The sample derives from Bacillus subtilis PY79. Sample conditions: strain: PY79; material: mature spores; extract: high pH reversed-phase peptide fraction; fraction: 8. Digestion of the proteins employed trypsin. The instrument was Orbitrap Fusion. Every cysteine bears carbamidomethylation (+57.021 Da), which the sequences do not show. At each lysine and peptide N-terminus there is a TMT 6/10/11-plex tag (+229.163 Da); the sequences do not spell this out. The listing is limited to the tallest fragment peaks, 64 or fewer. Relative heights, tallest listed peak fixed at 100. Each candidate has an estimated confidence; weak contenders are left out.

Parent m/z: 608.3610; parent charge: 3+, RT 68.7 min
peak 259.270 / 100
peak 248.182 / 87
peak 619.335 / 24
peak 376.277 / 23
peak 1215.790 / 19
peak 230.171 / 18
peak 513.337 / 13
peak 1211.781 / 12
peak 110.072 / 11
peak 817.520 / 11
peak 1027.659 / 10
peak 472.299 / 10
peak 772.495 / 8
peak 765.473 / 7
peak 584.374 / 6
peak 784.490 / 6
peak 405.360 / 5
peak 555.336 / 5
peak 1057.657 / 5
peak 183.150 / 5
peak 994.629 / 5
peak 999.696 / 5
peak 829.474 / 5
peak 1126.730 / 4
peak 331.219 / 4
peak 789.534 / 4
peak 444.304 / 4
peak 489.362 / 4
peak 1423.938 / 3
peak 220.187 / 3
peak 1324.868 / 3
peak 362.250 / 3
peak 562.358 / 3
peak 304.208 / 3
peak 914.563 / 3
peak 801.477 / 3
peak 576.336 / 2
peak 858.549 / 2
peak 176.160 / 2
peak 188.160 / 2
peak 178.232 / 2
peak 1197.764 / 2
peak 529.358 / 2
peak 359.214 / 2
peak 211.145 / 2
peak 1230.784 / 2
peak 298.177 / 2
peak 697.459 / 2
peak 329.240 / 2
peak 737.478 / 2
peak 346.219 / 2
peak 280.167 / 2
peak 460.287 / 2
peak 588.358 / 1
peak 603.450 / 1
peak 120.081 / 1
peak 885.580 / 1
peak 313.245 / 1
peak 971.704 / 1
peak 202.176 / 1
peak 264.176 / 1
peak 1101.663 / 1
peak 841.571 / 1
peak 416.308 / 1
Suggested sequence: ELM[Oxidation]PLPISLAHK [very likely, 90%]
Mods: oxidation on M3
Molecular formula: C78[13C]8H145N17[15N]2O21S
Calculated mass: 1822.0792 Da
Mass error: -9.9 ppm
Share of listed intensity explained: 31%
Source protein: S-adenosylmethionine synthase (metK, P54419)
Organism: Bacillus subtilis
Observed mass: 1822.061 Da
Residues whose order the peaks leave open: P4-L5, P6-I7
What each peak is:
619.335: b3
376.277: y1
230.171: intact tag
513.337: y2
110.072: H immonium
472.299: b2
765.473: b5-CH4SO
584.374: y3
784.490: y5
555.336: b3-CH4SO
994.629: y7
829.474: b5
331.219: a1
444.304: a2
801.477: a5
359.214: b1
298.177: internal PIS
697.459: y4
280.167: internal PIS-H2O